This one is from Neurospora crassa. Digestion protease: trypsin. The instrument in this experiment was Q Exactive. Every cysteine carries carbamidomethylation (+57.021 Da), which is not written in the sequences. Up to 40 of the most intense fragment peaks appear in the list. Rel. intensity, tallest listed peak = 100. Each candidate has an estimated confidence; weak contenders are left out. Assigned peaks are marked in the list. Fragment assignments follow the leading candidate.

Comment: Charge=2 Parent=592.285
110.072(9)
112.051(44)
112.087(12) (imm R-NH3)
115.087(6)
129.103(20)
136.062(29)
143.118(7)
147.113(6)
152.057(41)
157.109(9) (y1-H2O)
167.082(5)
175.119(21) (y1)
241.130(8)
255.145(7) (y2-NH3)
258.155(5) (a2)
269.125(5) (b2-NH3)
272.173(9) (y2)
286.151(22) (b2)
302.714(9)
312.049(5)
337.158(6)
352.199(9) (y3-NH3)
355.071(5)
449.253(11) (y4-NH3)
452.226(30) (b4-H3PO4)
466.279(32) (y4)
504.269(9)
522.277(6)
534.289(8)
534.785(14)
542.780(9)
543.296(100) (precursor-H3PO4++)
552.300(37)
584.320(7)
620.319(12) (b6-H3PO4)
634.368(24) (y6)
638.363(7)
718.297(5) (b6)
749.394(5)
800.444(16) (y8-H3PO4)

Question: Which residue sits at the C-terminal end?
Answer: Arginine, i.e. R.

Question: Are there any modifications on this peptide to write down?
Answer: Yes. Modification entry: phosphorylation on S4.

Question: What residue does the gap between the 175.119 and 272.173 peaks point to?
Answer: The separation is 97.054, consistent with proline (P) at residue mass 97.053.

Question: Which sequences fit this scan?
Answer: REPS(+79.97)PAPPPR [secure]

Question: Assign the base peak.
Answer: The m/z 543.296 peak is precursor-H3PO4++, meaning the whole peptide after loss of phosphoric acid.

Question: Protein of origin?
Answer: Zinc knuckle-domain-containing protein (NCU01017, Q1K8D2), residues 266 to 275.